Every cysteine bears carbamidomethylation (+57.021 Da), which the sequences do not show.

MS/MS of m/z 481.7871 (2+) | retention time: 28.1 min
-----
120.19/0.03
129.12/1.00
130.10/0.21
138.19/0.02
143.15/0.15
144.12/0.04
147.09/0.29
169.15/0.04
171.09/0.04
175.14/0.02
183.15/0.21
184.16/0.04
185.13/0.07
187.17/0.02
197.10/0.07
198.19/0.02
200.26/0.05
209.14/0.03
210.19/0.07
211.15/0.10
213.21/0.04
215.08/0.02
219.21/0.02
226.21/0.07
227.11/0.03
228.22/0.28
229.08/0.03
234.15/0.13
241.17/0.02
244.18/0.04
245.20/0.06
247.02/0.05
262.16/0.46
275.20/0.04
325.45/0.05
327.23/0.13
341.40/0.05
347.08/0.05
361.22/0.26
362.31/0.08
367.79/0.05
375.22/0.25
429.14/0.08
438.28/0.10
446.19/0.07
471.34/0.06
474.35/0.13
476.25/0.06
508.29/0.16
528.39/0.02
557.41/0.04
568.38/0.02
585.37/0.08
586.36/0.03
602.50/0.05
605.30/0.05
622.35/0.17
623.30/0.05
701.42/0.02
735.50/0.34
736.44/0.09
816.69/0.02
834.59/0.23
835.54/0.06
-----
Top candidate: KVINFVDK
Match probability: 0.99
Precursor error: -0.0 ppm; Share of listed intensity explained: 63%; Backbone bonds with an ion: 7 of 7; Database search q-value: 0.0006; Protein: chitinase (FOXG_10034, A0A0J9VDI4); Residues: 126-133; Species: Fusarium oxysporum; Measured neutral mass: 961.560 Da; Residues the ladder does not order: none
Peak annotations: immonium F = 120.19; y1-H2O = 129.12; y1 = 147.09; a2 = 200.26; b2-H2O = 210.19; b2-NH3 = 211.15; b2 = 228.22; y2-H2O = 244.18; y2-NH3 = 245.20; y2 = 262.16; b3 = 341.40; y3 = 361.22; y3 iso1 = 362.31; b4-NH3 = 438.28; y4 = 508.29; b5-NH3 = 585.37; b5-NH3 iso1 = 586.36; b5 = 602.50; y5-NH3 = 605.30; y5 = 622.35; y5 iso1 = 623.30; b6 = 701.42; y6 = 735.50; y6 iso1 = 736.44; y7 = 834.59; y7 iso1 = 835.54

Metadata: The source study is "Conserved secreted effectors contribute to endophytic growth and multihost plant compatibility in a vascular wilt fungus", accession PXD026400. Sample: Fusarium oxysporum f. sp. lycopersici 4287. Sample conditions: strain: 4287; extract: secreted proteins, 3 kDa cutoff concentrate, in-gel trypsin digest. Enzyme used for proteolysis: trypsin. Acquisition was done on LTQ Orbitrap Elite. MS2 resolution: low (0.5 m/z tolerance).